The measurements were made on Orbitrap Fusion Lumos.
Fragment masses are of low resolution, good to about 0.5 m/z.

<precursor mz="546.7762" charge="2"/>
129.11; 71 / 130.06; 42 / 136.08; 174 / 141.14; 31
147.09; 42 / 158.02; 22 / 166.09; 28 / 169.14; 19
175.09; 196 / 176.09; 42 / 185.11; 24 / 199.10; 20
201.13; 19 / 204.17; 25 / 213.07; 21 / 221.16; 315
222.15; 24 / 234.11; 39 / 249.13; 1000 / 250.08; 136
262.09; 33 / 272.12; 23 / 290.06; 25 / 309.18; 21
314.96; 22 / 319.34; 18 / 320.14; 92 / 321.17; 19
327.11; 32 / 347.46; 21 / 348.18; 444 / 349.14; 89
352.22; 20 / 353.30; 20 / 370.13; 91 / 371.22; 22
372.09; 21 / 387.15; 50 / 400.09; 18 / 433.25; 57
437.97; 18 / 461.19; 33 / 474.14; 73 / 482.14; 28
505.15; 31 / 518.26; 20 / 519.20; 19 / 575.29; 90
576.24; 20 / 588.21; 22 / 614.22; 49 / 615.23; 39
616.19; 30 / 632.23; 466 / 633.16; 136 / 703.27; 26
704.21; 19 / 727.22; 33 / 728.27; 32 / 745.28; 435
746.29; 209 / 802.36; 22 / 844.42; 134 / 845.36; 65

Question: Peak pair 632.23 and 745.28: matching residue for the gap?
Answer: Between the peaks lies a gap of 113.05, matching leucine or isoleucine (L/I), for which the residue mass is 113.08.

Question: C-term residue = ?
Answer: Arginine (R).

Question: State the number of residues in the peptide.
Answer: 10 residues.

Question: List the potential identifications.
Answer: [Ammonia-loss]-QHVLGTSPDR [0.99]

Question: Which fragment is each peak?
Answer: 175.09 (y1) | 290.06 (y2) | 387.15 (y3) | 474.14 (y4) | 575.29 (y5) | 632.23 (y6) | 745.28 (y7) | 844.42 (y8) | 249.13 (b2) | 348.18 (b3) | 461.19 (b4) | 518.26 (b5) | 158.02 (y1-NH3) | 272.12 (y2-H2O) | 370.13 (y3-NH3) | 614.22 (y6-H2O) | 221.16 (a2) | 320.14 (a3) | 433.25 (a4) | 371.22 (y3-NH3 iso1) | 576.24 (y5 iso1) | 633.16 (y6 iso1) | 746.29 (y7 iso1) | 845.36 (y8 iso1)